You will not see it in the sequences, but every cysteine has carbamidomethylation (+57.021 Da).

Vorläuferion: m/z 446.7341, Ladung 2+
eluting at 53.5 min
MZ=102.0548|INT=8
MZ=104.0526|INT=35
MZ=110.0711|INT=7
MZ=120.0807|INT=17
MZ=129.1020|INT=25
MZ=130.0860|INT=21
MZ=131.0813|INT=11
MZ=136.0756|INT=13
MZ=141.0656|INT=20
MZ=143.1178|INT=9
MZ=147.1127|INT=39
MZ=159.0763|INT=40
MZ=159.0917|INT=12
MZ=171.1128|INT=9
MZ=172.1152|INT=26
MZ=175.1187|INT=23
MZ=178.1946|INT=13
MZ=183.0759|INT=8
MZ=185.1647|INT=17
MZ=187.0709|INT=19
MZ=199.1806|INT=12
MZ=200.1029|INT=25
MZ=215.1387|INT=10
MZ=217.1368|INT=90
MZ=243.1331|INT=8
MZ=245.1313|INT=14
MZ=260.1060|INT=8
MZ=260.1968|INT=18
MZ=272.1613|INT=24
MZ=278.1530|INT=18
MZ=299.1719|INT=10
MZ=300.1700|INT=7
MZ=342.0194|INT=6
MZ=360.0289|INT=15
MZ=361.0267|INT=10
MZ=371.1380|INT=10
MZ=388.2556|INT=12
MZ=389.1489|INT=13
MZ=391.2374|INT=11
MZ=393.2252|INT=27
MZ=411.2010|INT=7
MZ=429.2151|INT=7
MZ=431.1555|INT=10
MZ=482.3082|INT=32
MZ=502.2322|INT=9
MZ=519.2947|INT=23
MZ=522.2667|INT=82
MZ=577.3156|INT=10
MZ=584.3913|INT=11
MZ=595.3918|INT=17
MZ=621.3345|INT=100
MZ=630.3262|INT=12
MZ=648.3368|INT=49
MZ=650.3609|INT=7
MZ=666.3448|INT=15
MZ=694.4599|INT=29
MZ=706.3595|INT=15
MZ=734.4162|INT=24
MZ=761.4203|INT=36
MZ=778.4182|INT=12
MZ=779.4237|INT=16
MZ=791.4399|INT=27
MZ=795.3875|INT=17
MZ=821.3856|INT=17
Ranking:
1. MLEMGAIK (prob. 0.80)
Peak identities: E immonium 102.0548, M immonium 104.0526, y1-H2O 129.1020, y1-NH3 130.0860, y1 147.1127, a2 217.1368, b2 245.1313, MGA internal 260.1060, y2 260.1968, y4 388.2556, EMGA internal 389.1489, y5 519.2947, y6-H2O 630.3262, y6 648.3368, y7 761.4203
Probable co-eluting peptide: TGLVEFAR (2+, m/z 446.75): b2 159.0763, y1 175.1187, b3 272.1613, y3 393.2252, y4 522.2667, y5 621.3345, y6 734.4162, y7 791.4399

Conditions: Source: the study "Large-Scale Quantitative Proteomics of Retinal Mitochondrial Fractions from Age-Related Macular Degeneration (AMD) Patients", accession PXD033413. Organism(s): Homo sapiens. Proteolysis was carried out with trypsin. Instrument of acquisition: Orbitrap Fusion Lumos.